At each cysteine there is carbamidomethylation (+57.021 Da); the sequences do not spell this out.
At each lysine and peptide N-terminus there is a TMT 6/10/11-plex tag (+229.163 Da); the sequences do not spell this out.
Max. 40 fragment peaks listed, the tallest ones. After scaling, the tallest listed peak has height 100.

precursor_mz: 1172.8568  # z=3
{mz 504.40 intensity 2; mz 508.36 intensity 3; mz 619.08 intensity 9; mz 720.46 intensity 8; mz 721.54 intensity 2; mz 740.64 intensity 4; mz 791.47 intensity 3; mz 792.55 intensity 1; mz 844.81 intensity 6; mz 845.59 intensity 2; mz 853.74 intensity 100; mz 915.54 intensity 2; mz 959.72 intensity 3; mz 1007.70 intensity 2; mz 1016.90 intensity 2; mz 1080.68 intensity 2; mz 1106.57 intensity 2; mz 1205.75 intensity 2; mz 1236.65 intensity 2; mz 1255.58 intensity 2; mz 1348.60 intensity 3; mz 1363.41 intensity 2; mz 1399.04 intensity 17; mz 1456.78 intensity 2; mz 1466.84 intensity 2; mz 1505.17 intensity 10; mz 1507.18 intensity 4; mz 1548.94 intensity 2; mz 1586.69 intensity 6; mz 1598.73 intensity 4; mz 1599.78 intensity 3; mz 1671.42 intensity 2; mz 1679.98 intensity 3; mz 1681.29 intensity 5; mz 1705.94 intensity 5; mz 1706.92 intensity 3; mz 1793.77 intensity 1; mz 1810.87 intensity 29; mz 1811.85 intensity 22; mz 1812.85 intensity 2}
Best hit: DYPDTWVCSMNPDPEQ(deam)DRCEASEQK
Chance of being right: 55%
Other possibilities: DYPDTWVCSMN(deam)PDPEQDRCEASEQK, 30%
Explained peaks (top candidate): 504.40 [y2]; 508.36 [b2]; 619.08 [y8++]; 791.47 [y5]; 792.55 [y5 iso1]; 853.74 [y12++]; 1007.70 [b6]; 1080.68 [y7]; 1106.57 [b7]; 1255.58 [y19++]; 1348.60 [y20++]; 1399.04 [b21++ or y21++]; 1505.17 [y23++]; 1507.18 [b23++]; 1586.69 [y24++]; 1598.73 [b11]; 1599.78 [b11 iso1]; 1810.87 [b13]; 1811.85 [b13 iso1]

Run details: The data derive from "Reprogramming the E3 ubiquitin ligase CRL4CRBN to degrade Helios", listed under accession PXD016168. Material from Homo sapiens was analysed. Experimental condition: run type: fraction series; strain: Jurkat; material: cells; health: T-cell acute lymphoblastic leukemia cell line; time: 4 hours; tmt channels: vehicle (DMSO) x3, ALV1 1 µM, ALV2 1 µM; fraction: 18. The proteins underwent trypsin digestion. Spectra were recorded on Orbitrap Fusion Lumos using CID fragmentation. Expect fragment mass errors of up to 0.5 m/z.